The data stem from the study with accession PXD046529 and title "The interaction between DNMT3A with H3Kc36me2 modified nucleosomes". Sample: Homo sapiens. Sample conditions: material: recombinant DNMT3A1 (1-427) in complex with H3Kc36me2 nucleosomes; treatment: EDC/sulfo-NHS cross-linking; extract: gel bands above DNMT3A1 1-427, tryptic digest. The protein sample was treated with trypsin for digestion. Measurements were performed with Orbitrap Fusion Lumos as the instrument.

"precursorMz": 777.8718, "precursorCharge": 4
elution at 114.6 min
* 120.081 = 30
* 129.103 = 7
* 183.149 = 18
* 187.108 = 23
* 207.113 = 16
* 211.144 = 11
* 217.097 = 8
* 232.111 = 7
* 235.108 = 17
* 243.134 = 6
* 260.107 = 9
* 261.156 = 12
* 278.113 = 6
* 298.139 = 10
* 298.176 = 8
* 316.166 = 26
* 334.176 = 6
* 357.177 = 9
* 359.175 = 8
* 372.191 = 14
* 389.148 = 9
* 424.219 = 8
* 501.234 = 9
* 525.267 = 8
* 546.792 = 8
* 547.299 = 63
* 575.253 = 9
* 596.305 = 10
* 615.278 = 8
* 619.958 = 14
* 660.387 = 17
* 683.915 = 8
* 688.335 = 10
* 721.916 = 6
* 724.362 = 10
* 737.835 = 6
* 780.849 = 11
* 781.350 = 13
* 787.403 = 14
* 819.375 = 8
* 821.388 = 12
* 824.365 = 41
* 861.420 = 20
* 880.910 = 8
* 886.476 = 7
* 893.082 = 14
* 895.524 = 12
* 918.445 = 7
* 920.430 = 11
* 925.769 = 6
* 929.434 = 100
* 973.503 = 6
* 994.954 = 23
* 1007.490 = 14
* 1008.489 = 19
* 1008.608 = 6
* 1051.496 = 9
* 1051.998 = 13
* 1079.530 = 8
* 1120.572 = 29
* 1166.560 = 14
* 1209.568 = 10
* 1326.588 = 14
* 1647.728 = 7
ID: FSVVC(cam)VEK(cm)LMPLSSFC(cam)SAFHQATYNK
Match probability: 75%
Observed mass: 3107.458 Da
Explained peaks: 120.081 (immonium F) | 129.103 (y1-H2O) | 183.149 (int. PL-CO) | 187.108 (int. SV) | 207.113 (a2) | 211.144 (int. PL) | 217.097 (b2-H2O) | 232.111 (int. VC(cam)-CO) | 235.108 (b2) | 260.107 (int. VC(cam)) | 261.156 (y2) | 278.113 (int. YN) | 298.176 (int. PLS) | 316.166 (b3-H2O) | 334.176 (b3) | 359.175 (int. VVC(cam)) | 389.148 (int. C(cam)VE) | 424.219 (y3) | 525.267 (y4) | 575.253 (int. C(cam)VEK(cm)) | 596.305 (y5) | 619.958 (y16(3+)) | 724.362 (y6) | 780.849 (y13(2+)) | 781.350 (y13(2+) M+1) | 821.388 (b7) | 824.365 (y14(2+)) | 861.420 (y7) | 880.910 (y15(2+)) | 920.430 (y16-H2O(2+)) | 925.769 (y23(3+)) | 929.434 (y16(2+)) | 994.954 (y17(2+)) | 1007.490 (b8) | 1008.489 (y8) | 1051.496 (y18(2+)) | 1051.998 (y18(2+) M+1) | 1079.530 (y9) | 1120.572 (b9) | 1166.560 (y10) | 1326.588 (y11) | 1647.728 (y14)